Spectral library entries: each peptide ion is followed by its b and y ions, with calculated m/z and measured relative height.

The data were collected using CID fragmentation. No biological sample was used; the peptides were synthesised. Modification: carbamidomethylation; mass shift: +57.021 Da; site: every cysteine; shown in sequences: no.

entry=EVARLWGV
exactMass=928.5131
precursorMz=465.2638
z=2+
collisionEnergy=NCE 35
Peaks
175.108;28 "y2"
228.632;1 "b4++"
229.118;15 "b2"
300.155;15 "b3"
315.690;12 "y5++"
351.208;19 "y6++"
361.187;4 "y3"
378.214;3 "b6++"
400.742;9 "y7++"
406.724;3 "b7++"
456.257;100 "b4"
474.271;1 "y4"
569.341;2 "b5"
630.372;30 "y5"
701.409;50 "y6"
755.420;5 "b6"

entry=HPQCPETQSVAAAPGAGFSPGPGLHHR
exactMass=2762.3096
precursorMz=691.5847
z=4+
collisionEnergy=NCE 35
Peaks
312.178;1 "y2"
358.701;1 "y6++"
425.679;1 "b7++"
430.555;1 "y13+++"
435.738;2 "y8++"
449.237;1 "y3"
462.906;9 "y14+++"
486.585;3 "y15+++"
489.709;3 "b8++"
510.264;1 "y16+++"
523.208;1 "b4"
533.225;8 "b9++"
581.299;5 "y11++"
582.759;28 "b10++"
595.976;4 "y19+++"
616.818;2 "y12++"
618.277;22 "b11++"
619.342;2 "y5"
620.261;2 "b5"
638.662;2 "y20+++"
645.329;10 "y13++"
653.796;23 "b12++"
672.345;4 "y21+++"
716.395;2 "y6"
729.373;22 "y15++"
749.304;3 "b6"
764.892;23 "y16++"
766.352;2 "b15++"
773.417;2 "y7"
800.411;100 "y17++"
801.870;16 "b16++"
830.381;3 "b17++"
843.740;1 "y25+++"
850.351;16 "b7"
870.469;9 "y8"
893.461;11 "y19++"
957.501;4 "y9"
978.410;1 "b8"
1024.468;1 "b21++"
1065.442;2 "b9"

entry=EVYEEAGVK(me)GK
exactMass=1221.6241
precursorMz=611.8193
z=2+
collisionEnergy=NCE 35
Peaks
204.134;7 "y2"
229.118;8 "b2"
346.245;21 "y3"
351.711;2 "y7++"
392.182;4 "b3"
416.232;5 "y8++"
445.313;9 "y4"
497.764;100 "y9++"
502.335;48 "y5"
521.224;6 "b4"
538.767;2 "b10++"
547.298;22 "y10++"
573.372;61 "y6"
650.267;5 "b5"
702.414;57 "y7"
721.304;5 "b6"
778.325;5 "b7"
831.457;41 "y8"
877.394;10 "b8"
994.520;51 "y9"
1076.526;8 "b10"
1093.589;2 "y10"

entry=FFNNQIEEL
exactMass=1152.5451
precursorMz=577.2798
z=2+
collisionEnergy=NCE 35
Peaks
261.145;24 "y2"
295.144;8 "b2"
390.187;48 "y3"
409.187;16 "b3"
503.271;92 "y4"
523.230;16 "b4"
631.330;8 "y5"
651.289;64 "b5"
745.373;16 "y6"
764.373;76 "b6"
859.416;8 "y7"
893.415;64 "b7"
1006.484;8 "y8"
1022.458;100 "b8"

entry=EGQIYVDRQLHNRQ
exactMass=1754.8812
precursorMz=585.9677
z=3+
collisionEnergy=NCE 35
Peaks
277.643;5 "y4++"
315.130;8 "b3"
334.185;1 "y5++"
417.220;9 "y3"
428.214;3 "b4"
476.265;69 "y7++"
481.241;10 "b8++"
533.779;18 "y8++"
545.270;4 "b9++"
554.279;19 "y4"
583.313;4 "y9++"
664.845;100 "y10++"
667.363;5 "y5"
670.341;3 "b11++"
721.387;77 "y11++"
785.416;9 "y12++"
795.422;2 "y6"
805.373;8 "b7"
813.927;6 "y13++"

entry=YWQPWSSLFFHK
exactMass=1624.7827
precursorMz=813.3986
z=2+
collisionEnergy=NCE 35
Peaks
350.150;15 "b2"
431.240;2 "y3"
478.208;11 "b3"
526.272;3 "y8++"
575.261;4 "b4"
578.309;5 "y4"
638.827;7 "y10++"
691.393;4 "y5"
731.867;4 "y11++"
740.346;2 "b11++"
761.341;3 "b5"
778.425;8 "y6"
848.373;2 "b6"
865.457;6 "y7"
1048.489;2 "b8"
1051.536;3 "y8"
1148.589;100 "y9"
1195.557;1 "b9"
1276.647;8 "y10"
1342.625;2 "b10"
1479.684;2 "b11"

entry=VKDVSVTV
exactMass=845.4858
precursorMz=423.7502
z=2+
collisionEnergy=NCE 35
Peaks
219.134;95 "y2"
228.171;13 "b2"
318.202;9 "y3"
343.198;6 "b3"
365.211;45 "b7++"
374.216;6 "y7++"
405.234;66 "y4"
442.266;65 "b4"
504.303;3 "y5"
529.298;12 "b5"
619.330;15 "y6"
628.366;100 "b6"
729.414;91 "b7"
747.425;11 "y7"

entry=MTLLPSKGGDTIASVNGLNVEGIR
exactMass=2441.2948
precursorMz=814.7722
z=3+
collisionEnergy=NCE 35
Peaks
288.203;2 "y2"
344.193;1 "y6++"
345.224;42 "y3"
346.180;8 "b3"
429.246;1 "y8++"
459.264;25 "b4"
474.267;46 "y4"
486.267;3 "y9++"
535.801;2 "y10++"
551.284;2 "b11++"
556.316;3 "b5"
573.336;23 "y5"
579.317;2 "y11++"
607.826;6 "b12++"
614.836;9 "y12++"
643.348;16 "b6"
671.378;11 "y13++"
686.861;9 "b14++"
687.378;60 "y6"
721.902;5 "y14++"
736.395;14 "b15++"
771.443;5 "b7"
779.415;5 "y15++"
793.416;39 "b16++"
800.462;19 "y7"
821.927;4 "b17++"
828.465;6 "b8"
836.437;2 "y17++"
857.484;57 "y8"
878.469;12 "b18++"
885.486;1 "b9"
900.484;2 "y18++"
935.491;16 "b19++"
944.000;2 "y19++"
971.527;100 "y9"
985.025;39 "b20++"
992.527;31 "y20++"
1000.513;6 "b10"
1049.546;75 "b21++"
1070.595;8 "y10"
1078.057;11 "b22++"
1101.561;5 "b11"
1105.611;2 "y22++"
1134.599;68 "b23++"
1156.134;2 "y23++"
1157.627;16 "y11"
1214.645;14 "b12"
1228.664;11 "y12"
1285.682;12 "b13"
1372.714;3 "b14"
1471.782;2 "b15"

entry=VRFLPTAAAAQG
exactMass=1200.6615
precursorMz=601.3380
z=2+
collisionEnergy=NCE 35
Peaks
204.098;9 "y2"
256.177;1 "b2"
275.135;7 "y3"
346.172;6 "y4"
357.719;1 "b6++"
393.237;1 "b7++"
403.245;1 "b3"
417.209;5 "y5"
428.756;14 "b8++"
464.274;71 "b9++"
488.246;5 "y6"
499.793;100 "b10++"
516.329;28 "b4"
551.804;1 "y11++"
563.822;92 "b11++"
589.294;3 "y7"
613.382;1 "b5"
686.347;21 "y8"
714.430;6 "b6"
785.467;14 "b7"
799.431;2 "y9"
856.504;26 "b8"
927.541;35 "b9"
946.499;1 "y10"
998.578;37 "b10"

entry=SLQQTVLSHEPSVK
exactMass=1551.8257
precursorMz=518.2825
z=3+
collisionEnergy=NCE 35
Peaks
201.123;13 "b2"
329.182;2 "b3"
392.203;3 "y7++"
430.266;3 "y4"
448.745;13 "y8++"
457.241;1 "b4"
498.280;6 "y9++"
548.803;8 "y10++"
559.309;1 "y5"
612.833;21 "y11++"
676.862;100 "y12++"
703.867;1 "b13++"
733.404;1 "y13++"
783.400;1 "y7"